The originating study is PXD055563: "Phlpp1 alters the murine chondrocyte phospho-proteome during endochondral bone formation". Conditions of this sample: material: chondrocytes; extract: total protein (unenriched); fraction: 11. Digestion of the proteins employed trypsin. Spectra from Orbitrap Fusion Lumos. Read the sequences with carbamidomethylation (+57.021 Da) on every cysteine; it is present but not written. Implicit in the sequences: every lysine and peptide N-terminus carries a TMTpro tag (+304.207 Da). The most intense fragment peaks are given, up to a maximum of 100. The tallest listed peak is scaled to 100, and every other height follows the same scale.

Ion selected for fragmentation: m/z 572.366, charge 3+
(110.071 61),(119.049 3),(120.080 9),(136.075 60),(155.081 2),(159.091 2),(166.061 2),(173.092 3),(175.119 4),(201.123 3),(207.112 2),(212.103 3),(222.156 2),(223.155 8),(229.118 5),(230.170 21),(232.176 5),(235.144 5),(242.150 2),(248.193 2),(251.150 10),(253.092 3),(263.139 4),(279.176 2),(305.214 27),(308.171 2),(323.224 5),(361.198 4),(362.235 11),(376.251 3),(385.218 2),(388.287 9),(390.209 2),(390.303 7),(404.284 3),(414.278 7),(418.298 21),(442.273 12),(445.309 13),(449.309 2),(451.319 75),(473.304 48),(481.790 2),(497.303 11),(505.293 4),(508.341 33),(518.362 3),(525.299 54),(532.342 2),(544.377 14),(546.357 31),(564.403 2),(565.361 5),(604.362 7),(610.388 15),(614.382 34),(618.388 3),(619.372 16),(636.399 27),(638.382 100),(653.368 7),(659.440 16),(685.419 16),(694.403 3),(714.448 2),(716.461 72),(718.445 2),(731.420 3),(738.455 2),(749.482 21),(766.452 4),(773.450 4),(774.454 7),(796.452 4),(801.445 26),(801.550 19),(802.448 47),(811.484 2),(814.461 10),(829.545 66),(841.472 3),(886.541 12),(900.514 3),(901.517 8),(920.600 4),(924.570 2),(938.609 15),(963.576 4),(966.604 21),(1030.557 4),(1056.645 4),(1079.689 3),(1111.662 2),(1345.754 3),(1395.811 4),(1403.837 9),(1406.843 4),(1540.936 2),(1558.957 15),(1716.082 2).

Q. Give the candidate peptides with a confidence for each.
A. LQLGLHLQGK
Conf.: 0.99
Other possibilities: none found

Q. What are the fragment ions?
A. y1+ = 451.32, b4+ = 716.46, b5+ = 829.55, imm. H = 110.07, y2+ = 508.34, b2+ = 546.36, whole tag = 305.21, y3+ = 636.40, b6+ = 966.60, b1+ = 418.30, y4+ = 749.48, a5+ = 801.55, b3+ = 659.44, y3-NH3+ = 619.37, a6+ = 938.61, y5+ = 886.54, a1+ = 390.30, y7+ = 1056.65, b7+ = 1079.69, y3-H2O+ = 618.39, a2+ = 518.36, int(GLH) = 308.17

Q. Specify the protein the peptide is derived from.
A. WD repeat-containing protein 18 (Wdr18, Q4VBE8), residues 359 to 368.

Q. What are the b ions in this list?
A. b1, b2, b3, b4, b5, b6 and b7.